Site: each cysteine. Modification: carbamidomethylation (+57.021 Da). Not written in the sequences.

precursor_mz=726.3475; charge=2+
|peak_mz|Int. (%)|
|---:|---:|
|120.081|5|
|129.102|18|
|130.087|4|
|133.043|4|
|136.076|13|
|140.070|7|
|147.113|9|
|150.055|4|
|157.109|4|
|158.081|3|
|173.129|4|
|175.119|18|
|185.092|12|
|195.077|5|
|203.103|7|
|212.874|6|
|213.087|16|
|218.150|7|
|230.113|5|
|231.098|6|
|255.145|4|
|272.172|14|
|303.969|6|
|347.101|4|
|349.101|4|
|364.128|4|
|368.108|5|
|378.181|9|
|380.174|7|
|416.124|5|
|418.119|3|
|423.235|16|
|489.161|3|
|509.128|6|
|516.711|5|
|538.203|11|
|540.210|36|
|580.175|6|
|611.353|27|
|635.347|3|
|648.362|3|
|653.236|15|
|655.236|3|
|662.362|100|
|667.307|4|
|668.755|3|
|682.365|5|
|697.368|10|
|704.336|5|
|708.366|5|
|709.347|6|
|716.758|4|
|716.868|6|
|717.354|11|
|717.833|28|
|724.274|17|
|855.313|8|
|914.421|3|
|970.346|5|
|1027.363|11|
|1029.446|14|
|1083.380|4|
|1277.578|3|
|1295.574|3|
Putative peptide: RLEEQEEDTFR [high, 99%]
Error: +8.0 ppm; Matched intensity: 16%; Precursor neutral mass: 1450.680 Da
Annotated peaks:
Imm-F	120.08
y1-H2O	157.11
y1	175.12
y3	423.24
y5	667.31
p-NH3++	717.83
b7	914.42
b8	1029.45
y10	1295.57

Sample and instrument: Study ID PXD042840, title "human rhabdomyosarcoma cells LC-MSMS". Species: Homo sapiens. Recorded for this sample: strain: RD cell line; EV-A71 strain H; material: cells; medium: DMEM with 2% FBS; treatment: EV-A71 infection + Pien Tze Huang; dose: 20 µg/mL Pien Tze Huang; MOI 0.01; time: 24 h. Proteolysis: trypsin. Fragmentation was carried out by HCD, with Q Exactive HF as the instrument.